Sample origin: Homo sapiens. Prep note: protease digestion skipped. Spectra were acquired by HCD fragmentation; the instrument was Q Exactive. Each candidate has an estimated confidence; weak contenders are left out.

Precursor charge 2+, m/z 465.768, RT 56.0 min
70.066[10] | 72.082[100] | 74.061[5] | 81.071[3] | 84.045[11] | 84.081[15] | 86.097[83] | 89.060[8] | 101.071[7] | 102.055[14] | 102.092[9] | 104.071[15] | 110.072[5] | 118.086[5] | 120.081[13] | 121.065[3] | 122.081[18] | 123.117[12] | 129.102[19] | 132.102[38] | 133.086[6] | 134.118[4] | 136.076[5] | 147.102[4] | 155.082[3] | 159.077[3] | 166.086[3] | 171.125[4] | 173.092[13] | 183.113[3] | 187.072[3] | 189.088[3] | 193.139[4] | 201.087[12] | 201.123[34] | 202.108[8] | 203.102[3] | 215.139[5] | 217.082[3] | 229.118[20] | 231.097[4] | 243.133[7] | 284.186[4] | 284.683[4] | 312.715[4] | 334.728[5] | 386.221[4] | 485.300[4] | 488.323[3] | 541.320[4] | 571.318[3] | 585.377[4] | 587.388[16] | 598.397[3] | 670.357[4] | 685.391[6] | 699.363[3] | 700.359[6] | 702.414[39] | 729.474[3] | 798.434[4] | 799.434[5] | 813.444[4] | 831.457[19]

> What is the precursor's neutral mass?
929.521 Da, found by subtracting 1.00728 from the m/z and multiplying the difference by 2.

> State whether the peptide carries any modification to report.
No.

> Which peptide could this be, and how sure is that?
VEDVRTVL - confident

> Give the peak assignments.
y1 (132.102), y4 (488.323), y5 (587.388), y6 (702.414), y7 (831.457), b2 (229.118), b6 (700.359), b7 (799.434), y6-NH3 (685.391), y7-H2O (813.444), a2 (201.123), imm V (72.082), imm T (74.061), imm E-H2O (84.045), imm L/I (86.097), imm E (102.055)

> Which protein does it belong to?
Mitochondrial import inner membrane translocase subunit TIM50 (TIMM50, Q3ZCQ8), residues 291 to 298.

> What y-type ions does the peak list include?
y1, y4, y5, y6 and y7.

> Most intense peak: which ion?
The signal at m/z 72.082 is annotated imm V: the immonium ion of valine.

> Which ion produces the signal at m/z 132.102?
m/z 132.102, ion y1, the last residue (L), charge 1+.